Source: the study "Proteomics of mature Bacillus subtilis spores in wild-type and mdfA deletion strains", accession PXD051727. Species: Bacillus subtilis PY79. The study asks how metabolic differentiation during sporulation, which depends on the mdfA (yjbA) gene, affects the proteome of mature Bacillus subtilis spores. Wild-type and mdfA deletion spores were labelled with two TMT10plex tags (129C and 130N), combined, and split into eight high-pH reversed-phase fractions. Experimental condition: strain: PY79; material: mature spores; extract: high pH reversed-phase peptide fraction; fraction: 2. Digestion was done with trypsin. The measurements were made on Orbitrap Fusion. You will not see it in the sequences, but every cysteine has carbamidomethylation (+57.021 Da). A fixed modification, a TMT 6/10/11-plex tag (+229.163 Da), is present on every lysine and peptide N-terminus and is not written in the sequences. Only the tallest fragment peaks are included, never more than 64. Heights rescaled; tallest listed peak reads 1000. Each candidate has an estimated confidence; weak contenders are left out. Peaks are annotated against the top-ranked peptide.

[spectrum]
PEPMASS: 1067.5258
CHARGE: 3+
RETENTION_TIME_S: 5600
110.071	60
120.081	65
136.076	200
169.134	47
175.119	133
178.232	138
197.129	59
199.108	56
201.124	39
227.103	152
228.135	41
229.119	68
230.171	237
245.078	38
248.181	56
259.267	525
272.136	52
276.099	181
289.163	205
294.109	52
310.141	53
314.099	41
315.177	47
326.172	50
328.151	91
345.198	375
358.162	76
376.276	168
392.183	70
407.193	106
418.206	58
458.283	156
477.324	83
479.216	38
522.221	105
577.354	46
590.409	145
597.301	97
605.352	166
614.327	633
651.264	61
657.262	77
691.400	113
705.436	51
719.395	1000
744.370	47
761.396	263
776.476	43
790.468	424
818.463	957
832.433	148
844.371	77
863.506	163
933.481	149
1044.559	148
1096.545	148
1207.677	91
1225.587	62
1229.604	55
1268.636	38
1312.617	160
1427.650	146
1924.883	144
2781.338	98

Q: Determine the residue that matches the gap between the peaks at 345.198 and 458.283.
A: It works out to 113.085, which fits leucine or isoleucine (L/I) (residue mass 113.084).

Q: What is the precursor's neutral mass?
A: With 1.00728 as the proton mass, (m/z − 1.00728) × 3 = 3199.556 Da.

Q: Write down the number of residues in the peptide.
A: Length: 26 residues.

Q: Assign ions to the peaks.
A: 175.119 is y1; 289.163 is y2; 418.206 is y3; 614.327 is y5; 761.396 is y6; 832.433 is y7; 933.481 is y8; 1096.545 is y9; 1225.587 is y10; 1312.617 is y11; 345.198 is b1; 458.283 is b2; 605.352 is b3; 719.395 is b4; 818.463 is b5; 1044.559 is b7; 272.136 is y2-NH3; 597.301 is y5-NH3; 744.370 is y6-NH3; 577.354 is a3; 691.400 is a4; 790.468 is a5; 169.134 is int VP-CO; 197.129 is int VP; 199.108 is int PE-CO; 201.124 is int LD-CO; 227.103 is int PE; 228.135 is int NL; 229.119 is int LD; 310.141 is int PET-H2O; 326.172 is int VPE; 328.151 is int PET; 120.081 is immonium F; 136.076 is immonium Y; 230.171 is tag ion

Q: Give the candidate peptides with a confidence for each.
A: N[Deamidated]LFNVPETSSNLDINSEYTAFPVENR
Confidence: 0.99

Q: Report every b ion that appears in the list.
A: b1, b2, b3, b4, b5 and b7.

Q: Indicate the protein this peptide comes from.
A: Global transcriptional regulator CodY (codY, P39779), residues 78 to 103.